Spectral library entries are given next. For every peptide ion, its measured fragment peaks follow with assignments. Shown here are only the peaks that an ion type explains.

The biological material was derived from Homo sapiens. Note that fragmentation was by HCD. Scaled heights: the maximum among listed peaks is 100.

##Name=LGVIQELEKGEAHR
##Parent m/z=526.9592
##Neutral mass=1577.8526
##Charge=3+
m/z;Intensity (%);label
110.07;4;imm(H)
143.12;10;a2
171.11;27;b2
175.12;44;y1
185.17;19;VI-CO internal
213.16;5;VI internal
215.14;5;EL-CO internal
225.12;11;EL-H2O internal
230.11;4;QE-CO internal
240.10;10;QE-H2O internal
242.15;28;IQ internal
243.13;8;EL internal
258.11;16;QE internal
270.18;29;b3
312.18;12;y2
341.22;4;VIQ internal
349.19;11;y6 2+
353.18;5;IQE-H2O internal
371.19;26;IQE internal
383.22;42;y3
404.71;7;y7-H2O 2+
413.71;3;y7 2+
470.26;15;y8 2+
484.28;4;IQEL internal
500.23;4;QELE internal
512.26;13;y4
534.78;18;y9 2+
551.27;3;y5-H2O
552.26;3;y5-NH3
569.28;100;y5
589.80;42;y10-H2O 2+
590.30;70;y10-NH3 2+
598.81;27;y10 2+
646.34;6;y11-H2O 2+
655.35;70;y11 2+
697.38;63;y6
704.88;18;y12 2+
724.39;5;y13-H2O 2+
724.88;6;y13-NH3 2+
733.39;63;y13 2+
808.41;6;y7-H2O
826.42;43;y7
939.50;40;y8
1050.54;8;y9-H2O
1068.55;34;y9
1179.58;7;y10-NH3
1196.61;12;y10
Posterior probability: 99%

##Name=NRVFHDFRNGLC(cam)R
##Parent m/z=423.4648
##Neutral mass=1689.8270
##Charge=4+
m/z;Intensity (%);label
110.07;100;imm(H)
112.09;5;imm(R-NH3)
120.08;98;imm(F)
133.04;8;imm(C(cam))
175.12;14;y1
253.09;5;HD internal
254.12;9;b2-NH3
271.15;21;b2
318.12;4;y2-NH3
327.68;6;b5 2+
335.15;14;y2
342.22;8;a3
370.22;20;b3
385.19;6;b6 2+
392.19;14;y9 3+
419.20;7;precursor-NH3 4+
419.46;5;precursor-NH3 4+ isotope
453.22;5;y7-NH3 2+
461.73;58;y7 2+
489.29;17;a4
505.25;4;y4
510.74;4;y8-NH3 2+
517.28;36;b4
519.25;40;y8 2+
587.78;16;y9 2+
619.29;9;y5
Posterior probability: 99%

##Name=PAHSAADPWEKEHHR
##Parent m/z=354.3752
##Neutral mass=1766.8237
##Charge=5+
m/z;Intensity (%);label
110.07;100;imm(H)
131.08;13;SA-CO internal
153.58;11;b3 2+
156.59;14;y2 2+
159.08;11;SA internal
159.09;81;imm(W)
175.12;78;y1
181.11;10;AH-CO internal
197.10;13;b4 2+
209.11;22;AH internal
223.61;18;b5-H2O 2+
225.10;9;HS internal
225.12;15;y3 2+
232.62;27;b5 2+
256.15;26;PW-CO internal
268.14;13;b6 2+
284.14;10;PW internal
306.16;29;b3
312.18;52;y2
316.65;19;b7-H2O 2+
325.65;63;b7 2+
373.52;69;y8 3+
375.18;11;b4-H2O
393.19;14;b4
409.21;57;y6-H2O 2+
418.22;42;y6 2+
446.22;14;b5-H2O
449.24;51;y3
464.23;17;b5
502.74;13;y7-NH3 2+
511.26;57;y7 2+
517.26;10;b6-H2O
559.78;25;y8 2+
578.28;47;y4
632.28;12;b7-H2O
650.29;34;b7
706.37;20;y5
835.43;13;y6
Posterior probability: 99%